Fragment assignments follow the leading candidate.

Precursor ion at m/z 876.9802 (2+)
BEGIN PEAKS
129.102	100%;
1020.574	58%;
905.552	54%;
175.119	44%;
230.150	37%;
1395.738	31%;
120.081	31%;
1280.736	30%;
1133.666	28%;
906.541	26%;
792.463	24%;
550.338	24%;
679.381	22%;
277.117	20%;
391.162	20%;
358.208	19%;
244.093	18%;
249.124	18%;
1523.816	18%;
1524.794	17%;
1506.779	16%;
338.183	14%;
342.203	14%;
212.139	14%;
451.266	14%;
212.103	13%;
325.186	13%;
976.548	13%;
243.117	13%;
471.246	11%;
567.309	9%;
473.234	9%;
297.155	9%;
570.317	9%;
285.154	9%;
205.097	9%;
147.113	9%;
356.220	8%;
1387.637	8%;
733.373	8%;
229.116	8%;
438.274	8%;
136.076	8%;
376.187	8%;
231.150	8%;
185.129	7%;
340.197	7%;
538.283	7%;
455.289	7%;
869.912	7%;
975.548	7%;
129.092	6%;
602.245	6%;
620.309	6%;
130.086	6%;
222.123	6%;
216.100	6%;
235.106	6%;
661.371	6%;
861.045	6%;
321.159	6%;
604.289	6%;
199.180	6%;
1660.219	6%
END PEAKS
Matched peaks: 120.081: imm. F; 136.076: imm. Y; 175.119: y1; 212.139: b2-H2O; 216.100: internal QD-CO; 229.116: internal ID; 230.150: b2; 231.150: b2 iso1; 244.093: internal QD; 321.159: y2-NH3; 338.183: y2; 340.197: b3-H2O; 342.203: internal IDL; 356.220: internal LIE; 358.208: b3; 376.187: internal DFI; 391.162: internal QDF; 451.266: y3; 455.289: internal IDLI; 471.246: internal DLIE; 473.234: b4; 550.338: y4; 620.309: b5; 661.371: y5-H2O; 679.381: y5; 733.373: b6; 792.463: y6; 905.552: y7; 1020.574: y8; 1133.666: y9; 1280.736: y10; 1395.738: y11; 1506.779: y12-NH3; 1523.816: y12
Proposed peptide: TKQDFIDLIEVIYR
Match confidence: 0.99
Runners-up: nothing close
Modified residues: none | Calculated monoisotopic mass: 1751.9458 Da | Mass error: +0.0 ppm | Cleavages seen: 12 of 13 | Stretches of unproven order: T1-K2

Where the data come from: Sample details: run type: standard. Fragmentation used: HCD. No biological sample was used; the peptides were synthesised.